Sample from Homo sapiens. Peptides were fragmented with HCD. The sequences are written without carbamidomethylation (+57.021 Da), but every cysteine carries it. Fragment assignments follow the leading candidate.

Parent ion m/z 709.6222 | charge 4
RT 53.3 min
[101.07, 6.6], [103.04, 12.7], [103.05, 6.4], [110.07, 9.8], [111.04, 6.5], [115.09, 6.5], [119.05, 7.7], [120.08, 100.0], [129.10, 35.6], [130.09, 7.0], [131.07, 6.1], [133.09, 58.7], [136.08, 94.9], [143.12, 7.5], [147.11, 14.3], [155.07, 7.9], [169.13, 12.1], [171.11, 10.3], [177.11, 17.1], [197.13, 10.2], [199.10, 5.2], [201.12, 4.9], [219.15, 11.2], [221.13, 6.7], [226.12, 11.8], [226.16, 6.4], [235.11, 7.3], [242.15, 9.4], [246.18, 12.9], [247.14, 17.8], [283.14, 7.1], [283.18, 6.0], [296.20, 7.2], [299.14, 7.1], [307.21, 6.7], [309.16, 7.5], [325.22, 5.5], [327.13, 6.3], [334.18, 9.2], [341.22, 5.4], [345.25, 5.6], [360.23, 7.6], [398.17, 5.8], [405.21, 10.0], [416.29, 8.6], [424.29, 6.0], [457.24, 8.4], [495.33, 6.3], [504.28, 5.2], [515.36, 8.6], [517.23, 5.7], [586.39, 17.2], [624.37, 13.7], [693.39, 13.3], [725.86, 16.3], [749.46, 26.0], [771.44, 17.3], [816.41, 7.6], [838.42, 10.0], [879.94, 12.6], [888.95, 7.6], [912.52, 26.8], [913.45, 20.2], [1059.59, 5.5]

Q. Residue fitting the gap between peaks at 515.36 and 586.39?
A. Gap of 71.03 observed, consistent with residue mass 71.04 for alanine (A).

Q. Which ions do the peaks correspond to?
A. 120.08 -> immonium F, 136.08 -> immonium Y, 129.10 -> y1-H2O, 912.52 -> y8, 749.46 -> y7, 771.44 -> b7, 586.39 -> y6, 725.86 -> b13++, 147.11 -> y1, 624.37 -> b6, 246.18 -> y2, 879.94 -> b16-H2O++, 169.13 -> int. PV-CO, 226.12 -> int. PQ, 171.11 -> int. VA, 197.13 -> int. PV, 405.21 -> int. YAVA, 838.42 -> b15++, 242.15 -> int. AVA, 334.18 -> int. YAV, 416.29 -> y4, 515.36 -> y5, 888.95 -> b16++, 143.12 -> int. VA-CO, 235.11 -> int. YA, 296.20 -> int. PVV, 299.14 -> int. YY-CO, 130.09 -> y1-NH3, 307.21 -> b3-H2O, 101.07 -> immonium Q, 226.16 -> b2, 495.33 -> b5, 327.13 -> int. YY, 424.29 -> b4, 398.17 -> int. YYA, 345.25 -> y3, 1059.59 -> y9, 325.22 -> b3, 341.22 -> int. AVAV

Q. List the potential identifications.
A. KPVVAEFYGSKEDPQTFYYAVAVVK
Est. probability: 99%
Alternatives: -

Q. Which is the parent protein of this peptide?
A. Serotransferrin (TF, P02787), residues 97 to 121.